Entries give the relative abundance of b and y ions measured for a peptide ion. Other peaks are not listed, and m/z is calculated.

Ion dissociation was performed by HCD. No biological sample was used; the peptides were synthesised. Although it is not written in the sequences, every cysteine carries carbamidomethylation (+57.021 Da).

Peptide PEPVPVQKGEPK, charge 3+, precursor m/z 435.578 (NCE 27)
147.113 5 y1
227.103 56 b2
244.166 40 y2
324.155 3 b3
343.695 1 y6^2
423.224 24 b4
430.230 11 y4
441.756 100 y8^2
491.290 8 y9^2
520.277 7 b5
531.285 7 b10^2
539.816 49 y10^2
558.325 12 y5
604.338 6 y11^2
619.345 5 b6
686.383 15 y6
747.404 2 b7
785.452 5 y7
882.504 72 y8
981.573 1 y9

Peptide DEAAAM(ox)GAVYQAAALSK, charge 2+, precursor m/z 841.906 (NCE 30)
147.113 20 y1
234.145 38 y2
245.077 70 b2
316.114 100 b3
347.229 23 y3
387.151 46 b4
418.266 31 y4
458.188 22 b5
489.303 26 y5
560.340 27 y6
605.224 7 b6
613.316 6 y12^2
648.834 6 y13^2
688.399 20 y7
733.282 8 b8
851.462 78 y8
950.531 58 y9
1021.568 21 y10
1078.589 100 y11
1225.625 44 y12
1296.662 26 y13
1367.699 10 y14
1438.736 6 y15

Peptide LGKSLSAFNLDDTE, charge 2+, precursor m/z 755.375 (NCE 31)
148.060 56 y1
171.113 7 b2
249.108 100 y2
299.208 13 b3
364.135 8 y3
386.240 23 b4
402.734 1 b8^2
459.756 11 b9^2
479.162 8 y4
499.324 33 b5
573.811 7 b11^2
586.356 23 b6
592.246 11 y5
631.325 8 b12^2
657.393 38 b7
681.849 5 b13^2
706.289 11 y6
804.461 36 b8
853.357 4 y7
918.504 39 b9
1031.588 21 b10
1146.615 20 b11
1261.642 22 b12
1339.638 2 y12
1362.690 2 b13
1396.659 3 y13

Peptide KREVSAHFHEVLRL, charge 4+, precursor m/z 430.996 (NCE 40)
132.102 53 y1
285.203 8 b2
288.203 82 y2
383.732 31 y6^2
401.287 79 y3
404.725 31 b7^2
457.266 11 y7^2
500.355 85 y4
525.796 18 y8^2
546.789 9 b9^2
604.830 12 y10^2
629.398 100 y5
654.365 55 y11^2
671.383 15 b6
766.457 65 y6
808.442 9 b7
913.525 37 y7
955.511 10 b8

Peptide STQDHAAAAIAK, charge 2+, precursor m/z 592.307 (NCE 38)
147.113 84 y1
218.150 97 y2
544.345 23 y6
615.382 26 y7
640.269 43 b6
711.306 22 b7
782.343 95 b8
853.380 100 b9

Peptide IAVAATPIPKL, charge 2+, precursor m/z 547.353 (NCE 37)
132.102 1 y1
185.128 63 b2
260.197 11 y2
284.197 14 b3
334.721 1 y6^2
355.234 5 b4
357.250 100 y3
426.271 2 b5
470.334 3 y4
527.319 1 b6
567.386 24 y5
624.372 2 b7
668.434 8 y6
739.471 10 y7
810.508 23 y8
909.577 14 y9
962.603 1 b10
980.614 9 y10